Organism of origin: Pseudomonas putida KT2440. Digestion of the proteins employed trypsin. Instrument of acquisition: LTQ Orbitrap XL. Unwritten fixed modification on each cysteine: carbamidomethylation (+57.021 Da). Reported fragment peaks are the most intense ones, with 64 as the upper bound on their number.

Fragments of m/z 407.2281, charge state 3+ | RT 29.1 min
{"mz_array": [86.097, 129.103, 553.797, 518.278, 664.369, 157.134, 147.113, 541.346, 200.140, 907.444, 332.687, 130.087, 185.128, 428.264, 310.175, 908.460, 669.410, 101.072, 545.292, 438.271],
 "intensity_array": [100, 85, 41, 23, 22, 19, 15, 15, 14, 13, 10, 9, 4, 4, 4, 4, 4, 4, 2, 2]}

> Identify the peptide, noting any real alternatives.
{"LAKNEPEKYK": "confident, 99%"}

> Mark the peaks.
{"86.097": "Imm-L/I", "129.103": "y1-H2O+", "553.797": "y9++", "518.278": "y8++", "664.369": "y5+", "157.134": "a2+", "147.113": "y1+", "200.140": "AK internal", "907.444": "y7+", "332.687": "y5++", "130.087": "y1-NH3+", "185.128": "b2+", "310.175": "y2+", "438.271": "y3+"}

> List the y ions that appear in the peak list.
y1, y2, y3, y5, y7, y8 and y9.

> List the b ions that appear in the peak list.
b2.

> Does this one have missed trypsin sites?
The missed-cleavage count is 2, with no cut after K3 and K8.

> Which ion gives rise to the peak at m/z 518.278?
The ion y8++ gives the peak at m/z 518.278; it corresponds to the last 8 residues (KNEPEKYK), charge 2+.